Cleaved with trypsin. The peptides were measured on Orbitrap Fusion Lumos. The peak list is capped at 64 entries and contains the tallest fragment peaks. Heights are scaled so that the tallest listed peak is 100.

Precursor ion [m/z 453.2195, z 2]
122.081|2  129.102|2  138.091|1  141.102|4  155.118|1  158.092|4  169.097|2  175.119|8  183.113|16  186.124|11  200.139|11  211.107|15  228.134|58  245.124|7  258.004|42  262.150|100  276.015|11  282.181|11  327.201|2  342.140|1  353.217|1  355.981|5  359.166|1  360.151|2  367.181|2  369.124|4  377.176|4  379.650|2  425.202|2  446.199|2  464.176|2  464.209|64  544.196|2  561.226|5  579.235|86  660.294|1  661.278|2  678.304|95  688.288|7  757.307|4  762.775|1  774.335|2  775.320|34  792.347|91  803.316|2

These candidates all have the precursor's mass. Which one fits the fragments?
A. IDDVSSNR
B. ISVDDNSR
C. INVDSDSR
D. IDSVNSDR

C fits best. How many b and y ions match? 2 for A, 3 for B, 9 for C and 3 for D.

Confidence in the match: confident, 99%
Ion assignments: y1-NH3 = 158.09 | y1 = 175.12 | a2 = 200.14 | b2-NH3 = 211.11 | b2 = 228.13 | y2-NH3 = 245.12 | y2 = 262.15 | b3 = 327.20 | y3-H2O = 359.17 | y3-NH3 = 360.15 | y3 = 377.18 | b4-NH3 = 425.20 | y4-H2O = 446.20 | y4 = 464.21 | y5-H2O = 561.23 | y5 = 579.24 | y6-H2O = 660.29 | y6-NH3 = 661.28 | y6 = 678.30 | y7-H2O = 774.34 | y7-NH3 = 775.32 | y7 = 792.35